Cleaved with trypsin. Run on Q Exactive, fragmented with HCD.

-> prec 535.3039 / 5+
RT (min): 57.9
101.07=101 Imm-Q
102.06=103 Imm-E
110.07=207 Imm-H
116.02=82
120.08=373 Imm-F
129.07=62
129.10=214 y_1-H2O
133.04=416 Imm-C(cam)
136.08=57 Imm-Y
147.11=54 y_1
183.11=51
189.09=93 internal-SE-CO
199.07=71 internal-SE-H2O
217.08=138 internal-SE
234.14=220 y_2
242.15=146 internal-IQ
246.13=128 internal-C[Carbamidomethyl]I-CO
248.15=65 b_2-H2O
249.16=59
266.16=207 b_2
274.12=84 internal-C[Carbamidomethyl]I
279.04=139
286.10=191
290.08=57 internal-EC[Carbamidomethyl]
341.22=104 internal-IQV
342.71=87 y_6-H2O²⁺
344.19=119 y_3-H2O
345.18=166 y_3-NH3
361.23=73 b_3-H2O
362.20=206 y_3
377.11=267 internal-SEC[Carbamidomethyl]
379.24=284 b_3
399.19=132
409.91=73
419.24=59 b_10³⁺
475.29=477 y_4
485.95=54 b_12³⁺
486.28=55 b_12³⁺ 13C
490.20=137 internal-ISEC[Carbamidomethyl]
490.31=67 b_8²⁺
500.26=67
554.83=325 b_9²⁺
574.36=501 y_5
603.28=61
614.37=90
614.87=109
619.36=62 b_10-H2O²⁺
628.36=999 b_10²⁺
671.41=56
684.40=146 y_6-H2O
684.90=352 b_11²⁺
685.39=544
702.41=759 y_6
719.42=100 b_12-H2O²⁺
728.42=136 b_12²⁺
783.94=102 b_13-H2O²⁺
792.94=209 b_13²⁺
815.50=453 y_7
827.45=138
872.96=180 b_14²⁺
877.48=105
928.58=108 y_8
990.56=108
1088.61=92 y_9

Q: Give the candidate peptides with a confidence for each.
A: HKIPVKYLEFISEC[Carbamidomethyl]IIQVLQSK, 99%

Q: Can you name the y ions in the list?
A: y1, y2, y3, y4, y5, y6, y7, y8 and y9.

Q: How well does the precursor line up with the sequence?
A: Since the calculated m/z is 535.3027, the error works out to +2.2 ppm.

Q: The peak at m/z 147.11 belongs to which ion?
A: At m/z 147.11 the ion is y_1, which denotes the last residue (K), charge 1+.

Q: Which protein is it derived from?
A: Myoglobin (MB, P02144), residues 98 to 119.